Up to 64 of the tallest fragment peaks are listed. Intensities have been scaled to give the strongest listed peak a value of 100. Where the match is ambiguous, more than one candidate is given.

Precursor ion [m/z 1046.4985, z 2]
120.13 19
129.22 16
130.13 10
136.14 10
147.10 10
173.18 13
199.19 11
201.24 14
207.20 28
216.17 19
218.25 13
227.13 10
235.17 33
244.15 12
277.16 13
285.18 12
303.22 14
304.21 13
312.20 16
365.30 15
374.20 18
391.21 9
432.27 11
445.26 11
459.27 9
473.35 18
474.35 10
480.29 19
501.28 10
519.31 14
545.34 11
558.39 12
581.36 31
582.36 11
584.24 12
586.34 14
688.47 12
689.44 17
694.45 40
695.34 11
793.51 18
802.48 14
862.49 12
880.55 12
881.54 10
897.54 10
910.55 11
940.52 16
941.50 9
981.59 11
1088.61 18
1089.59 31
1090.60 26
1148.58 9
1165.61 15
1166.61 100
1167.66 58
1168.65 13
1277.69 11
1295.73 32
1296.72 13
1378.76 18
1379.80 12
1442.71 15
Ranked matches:
  SFSQSLM(ox)EPEFVLTDFAK | almost certain, 99%
Modified residues: oxidation on M7
Share of listed intensity explained: 51%
Protein match: E1 ubiquitin-activating enzyme (A0A913XYA1)
Protein positions: 311-328
Organism: Exaiptasia diaphana
Precursor neutral mass: 2090.982 Da
Ion assignments:
120.13	immonium F
129.22	y1-H2O+
147.10	y1+
201.24	y2-NH3+
207.20	a2+
218.25	y2+
235.17	b2+
365.30	y3+
432.27	b4-H2O+
480.29	y4+
519.31	b5-H2O+
581.36	y5+
582.36	y5+ isotope
694.45	y6+
695.34	y6+ isotope
793.51	y7+
940.52	y8+
941.50	y8+ isotope
1166.61	y10+
1167.66	y10+ isotope
1277.69	y11-H2O+
1295.73	y11+
1296.72	y11+ isotope
1442.71	y12+

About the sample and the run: organism=Exaiptasia diaphana. Sample conditions: material: host tissue fraction (symbionts removed). Peptides were generated by digestion with trypsin. Acquisition: HCD on Orbitrap Fusion Lumos. Low-resolution MS/MS; allow 0.5 m/z on fragment masses.